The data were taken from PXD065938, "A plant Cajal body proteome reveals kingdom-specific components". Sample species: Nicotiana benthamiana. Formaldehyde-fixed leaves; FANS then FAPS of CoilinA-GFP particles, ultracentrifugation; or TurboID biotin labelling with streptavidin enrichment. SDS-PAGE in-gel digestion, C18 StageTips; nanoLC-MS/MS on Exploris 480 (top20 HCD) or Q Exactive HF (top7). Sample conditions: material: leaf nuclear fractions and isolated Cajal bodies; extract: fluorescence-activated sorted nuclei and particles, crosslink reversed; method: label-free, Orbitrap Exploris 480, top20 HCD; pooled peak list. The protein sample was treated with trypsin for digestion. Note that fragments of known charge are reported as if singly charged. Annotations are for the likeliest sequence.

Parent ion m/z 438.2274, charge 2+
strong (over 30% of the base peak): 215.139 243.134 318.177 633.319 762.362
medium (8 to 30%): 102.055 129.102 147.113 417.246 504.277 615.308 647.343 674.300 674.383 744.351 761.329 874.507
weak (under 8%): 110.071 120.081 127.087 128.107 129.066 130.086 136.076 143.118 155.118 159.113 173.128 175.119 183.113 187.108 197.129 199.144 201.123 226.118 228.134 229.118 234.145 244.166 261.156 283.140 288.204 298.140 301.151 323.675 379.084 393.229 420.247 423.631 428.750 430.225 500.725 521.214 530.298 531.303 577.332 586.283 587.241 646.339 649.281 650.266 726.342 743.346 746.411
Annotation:
- 147.11: y1 +K
- 261.16: y2 +N
- 318.18: y3 +G
- 417.25: y4 +V
- 504.28: y5 +S
- 633.32: y6 +E
- 762.36: y7 +E
- 243.13: b2 +LE
- 129.10: y1-H2O
- 130.09: y1-NH3
- 301.15: y3-NH3
- 744.35: y7-H2O
- 215.14: a2
- 159.11: int(SV-CO)
- 187.11: int(SV)
- 102.06: imm(E)
Leading candidate: LEESVGNK, high, 99%
Modified residues: none
Theoretical neutral mass: 874.4396 Da
Precursor error: +0.7 ppm
Matched intensity: 65%
Bonds covered: 7 of 7
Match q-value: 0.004
Precursor neutral mass: 874.440 Da
Order taken from the database: none